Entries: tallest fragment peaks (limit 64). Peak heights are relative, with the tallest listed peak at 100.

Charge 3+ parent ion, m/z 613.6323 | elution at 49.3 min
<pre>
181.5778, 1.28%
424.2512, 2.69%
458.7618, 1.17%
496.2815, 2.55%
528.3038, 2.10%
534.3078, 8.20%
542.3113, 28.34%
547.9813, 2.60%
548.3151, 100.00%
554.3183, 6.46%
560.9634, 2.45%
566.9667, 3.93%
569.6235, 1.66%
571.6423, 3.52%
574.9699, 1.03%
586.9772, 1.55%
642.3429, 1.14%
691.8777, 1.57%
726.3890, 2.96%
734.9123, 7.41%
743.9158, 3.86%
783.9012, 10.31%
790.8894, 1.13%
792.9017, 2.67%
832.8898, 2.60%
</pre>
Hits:
  (+304.21)-LGRSES(+79.97)LRVS(+79.97)DR (prob. 80%)
  (+304.21)-LGRS(+79.97)ESLRVS(+79.97)DR (prob. 10%)
The doubt is over which residue is modified.
Peak identities (best match): 424.2512 (b(5)++); 642.3429 (b(8)++); 691.8777 (b(9)++); 832.8898 (b(11)++); 458.7618 (b(6)-H3PO4++); 726.3890 (b(10)-H3PO4++); 783.9012 (b(11)-H3PO4++)

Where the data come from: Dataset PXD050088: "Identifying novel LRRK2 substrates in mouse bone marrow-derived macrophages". Sample: Mus musculus. The study asks how the Parkinson's disease-linked LRRK2 G2019S variant, and a kinase-dead D1994A mutant, change LRRK2 substrate phosphorylation in mouse bone marrow-derived macrophages after lysosomal damage. Wild-type and mutant macrophages, untreated or treated with LLOMe, were compared by TMTpro 16-plex proteomics and phosphoproteomics with four replicates per condition. Conditions of this sample: material: bone marrow-derived macrophages. Digestion: trypsin. Fragmentation: CID; instrument: Orbitrap Eclipse.